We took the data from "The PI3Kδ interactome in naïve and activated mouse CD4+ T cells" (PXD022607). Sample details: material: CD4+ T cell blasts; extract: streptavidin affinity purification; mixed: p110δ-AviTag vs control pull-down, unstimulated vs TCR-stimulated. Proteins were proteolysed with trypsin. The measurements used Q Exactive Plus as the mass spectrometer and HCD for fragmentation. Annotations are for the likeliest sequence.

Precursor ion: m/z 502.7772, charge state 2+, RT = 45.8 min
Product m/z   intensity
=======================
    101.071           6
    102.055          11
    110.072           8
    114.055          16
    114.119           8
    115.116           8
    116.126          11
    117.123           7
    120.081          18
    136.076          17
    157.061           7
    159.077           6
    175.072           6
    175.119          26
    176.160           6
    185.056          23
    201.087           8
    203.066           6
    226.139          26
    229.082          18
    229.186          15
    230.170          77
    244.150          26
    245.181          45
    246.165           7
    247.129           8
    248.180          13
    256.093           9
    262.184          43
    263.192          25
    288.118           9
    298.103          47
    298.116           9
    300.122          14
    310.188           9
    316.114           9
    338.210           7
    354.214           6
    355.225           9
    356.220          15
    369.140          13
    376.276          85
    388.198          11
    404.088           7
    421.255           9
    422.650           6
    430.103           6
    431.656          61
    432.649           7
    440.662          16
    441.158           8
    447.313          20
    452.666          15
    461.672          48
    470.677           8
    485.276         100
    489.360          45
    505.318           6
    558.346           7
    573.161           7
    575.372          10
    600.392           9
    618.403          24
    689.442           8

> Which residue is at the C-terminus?
Lysine, symbol K.

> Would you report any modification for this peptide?
Yes, record acetylation on the N-terminus and a TMT 6/10/11-plex tag on K7.

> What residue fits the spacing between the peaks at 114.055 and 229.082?
Measured gap 115.027 versus residue mass 115.027: a match to aspartate (D).

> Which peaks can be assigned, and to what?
{"376.276": "y1", "489.360": "y2", "618.403": "y3", "689.442": "y4", "114.055": "b1", "229.082": "b2", "316.114": "b3", "600.392": "y3-H2O", "298.103": "b3-H2O", "369.140": "b4-H2O", "201.087": "a2", "288.118": "a3", "102.055": "immonium E", "230.170": "cleaved tag"}

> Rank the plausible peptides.
1. (+42.01)-ADSAELK(+229.16), probability 99%

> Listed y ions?
y1, y2, y3 and y4.

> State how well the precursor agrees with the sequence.
Expected m/z 502.7767; deviation +1.0 ppm.